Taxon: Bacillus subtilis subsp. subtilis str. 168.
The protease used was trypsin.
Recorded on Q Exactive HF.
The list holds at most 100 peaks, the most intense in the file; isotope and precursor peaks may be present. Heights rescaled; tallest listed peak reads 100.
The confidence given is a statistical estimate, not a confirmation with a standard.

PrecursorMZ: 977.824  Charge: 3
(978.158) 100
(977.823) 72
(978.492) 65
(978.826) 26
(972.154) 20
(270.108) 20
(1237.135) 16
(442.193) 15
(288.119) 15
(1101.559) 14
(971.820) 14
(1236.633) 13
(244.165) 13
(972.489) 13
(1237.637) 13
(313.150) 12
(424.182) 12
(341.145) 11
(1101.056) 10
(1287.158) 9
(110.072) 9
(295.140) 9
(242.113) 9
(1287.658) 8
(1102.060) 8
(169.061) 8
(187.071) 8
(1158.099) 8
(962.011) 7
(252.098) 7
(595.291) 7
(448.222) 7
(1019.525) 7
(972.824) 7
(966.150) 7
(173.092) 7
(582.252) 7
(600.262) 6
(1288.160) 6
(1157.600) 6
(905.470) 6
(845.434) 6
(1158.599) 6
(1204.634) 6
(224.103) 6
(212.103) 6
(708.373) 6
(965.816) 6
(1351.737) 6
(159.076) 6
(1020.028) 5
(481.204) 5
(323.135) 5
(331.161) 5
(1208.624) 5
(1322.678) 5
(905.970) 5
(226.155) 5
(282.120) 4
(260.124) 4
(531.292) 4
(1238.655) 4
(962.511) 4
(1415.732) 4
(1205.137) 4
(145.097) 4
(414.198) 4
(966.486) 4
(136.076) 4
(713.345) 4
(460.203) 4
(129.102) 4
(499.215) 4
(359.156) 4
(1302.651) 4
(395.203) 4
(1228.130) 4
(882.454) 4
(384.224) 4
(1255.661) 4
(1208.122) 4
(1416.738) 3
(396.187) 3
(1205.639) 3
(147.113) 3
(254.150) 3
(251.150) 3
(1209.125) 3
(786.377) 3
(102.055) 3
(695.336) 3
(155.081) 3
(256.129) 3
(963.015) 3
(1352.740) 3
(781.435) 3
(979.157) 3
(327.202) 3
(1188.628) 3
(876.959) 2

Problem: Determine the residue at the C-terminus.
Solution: Lysine, i.e. K.

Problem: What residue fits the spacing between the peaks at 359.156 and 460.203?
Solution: The spacing comes out at 101.047. That corresponds to threonine (T), residue mass 101.048.

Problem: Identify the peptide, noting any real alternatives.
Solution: EGTATGTLYDLGSHIIDQTLHLFGM(ox)PK (confidence 0.99)

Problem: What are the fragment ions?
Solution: 978.158 = p³⁺ 13C; 977.823 = p³⁺; 978.492 = p³⁺ 13C2; 978.826 = p³⁺ 13C3; 972.154 = p-H2O³⁺ 13C; 270.108 = b3-H2O; 1237.135 = y22²⁺ 13C; 442.193 = b5-H2O; 288.119 = b3; 1101.559 = y19²⁺ 13C; 971.820 = p-H2O³⁺; 1236.633 = y22²⁺; 244.165 = y2; 972.489 = p-H2O³⁺ 13C2; 1237.637 = y22²⁺ 13C2; 341.145 = b4-H2O; 1101.056 = y19²⁺; 1287.158 = y23²⁺; 110.072 = imm. H; 1287.658 = y23²⁺ 13C; 1102.060 = y19²⁺ 13C2; 169.061 = b2-H2O; 187.071 = b2; 1158.099 = y20²⁺ 13C; 962.011 = y17²⁺; 595.291 = y5; 448.222 = y4; 1019.525 = y18²⁺; 972.824 = p-H2O³⁺ 13C3; 173.092 = internal TA; 600.262 = b7-H2O; 1288.160 = y23²⁺ 13C2; 1157.600 = y20²⁺; 905.470 = y16²⁺; 845.434 = y7; 1158.599 = y20²⁺ 13C2; 1204.634 = y22-CH4SO²⁺; 708.373 = y6; 1351.737 = y12-CH4SO; 159.076 = a2; 1020.028 = y18²⁺ 13C; 331.161 = a4; 1208.624 = y21²⁺ 13C; 1322.678 = y24²⁺; 905.970 = y16²⁺ 13C; 226.155 = y2-H2O; 282.120 = internal GSH; 260.124 = a3; 531.292 = y5-CH4SO; 1238.655 = y11-CH4SO; 962.511 = y17²⁺ 13C; 1415.732 = y12; 1205.137 = y22-CH4SO²⁺ 13C; 145.097 = internal TA-CO; 136.076 = imm. Y; 713.345 = b8-H2O; 460.203 = b5; 129.102 = y1-H2O; 499.215 = b6-H2O; 359.156 = b4; 1302.651 = y11; 395.203 = internal LGSH; 1228.130 = y22-NH3²⁺; 384.224 = y4-CH4SO; 1208.122 = y21²⁺; 1416.738 = y12 13C; 1205.639 = y22-CH4SO²⁺ 13C2; 147.113 = y1; 251.150 = internal HI; 1209.125 = y21²⁺ 13C2; 102.055 = a1; 155.081 = internal TA-H2O; 963.015 = y17²⁺ 13C2; 1352.740 = y12-CH4SO 13C; 781.435 = y7-CH4SO; 327.202 = y3-CH4SO; 876.959 = y15²⁺

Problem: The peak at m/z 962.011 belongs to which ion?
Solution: The peak at m/z 962.011 is assigned to y17²⁺, which represents the last 17 residues (LGSHIIDQTLHLFGMPK), charge 2+.

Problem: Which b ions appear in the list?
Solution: b2, b3, b4 and b5.

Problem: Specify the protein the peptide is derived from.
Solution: scyllo-inositol 2-dehydrogenase (NADP(+)) IolW (iolW, O32223), residues 176 to 202.

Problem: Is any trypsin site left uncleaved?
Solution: No missed sites.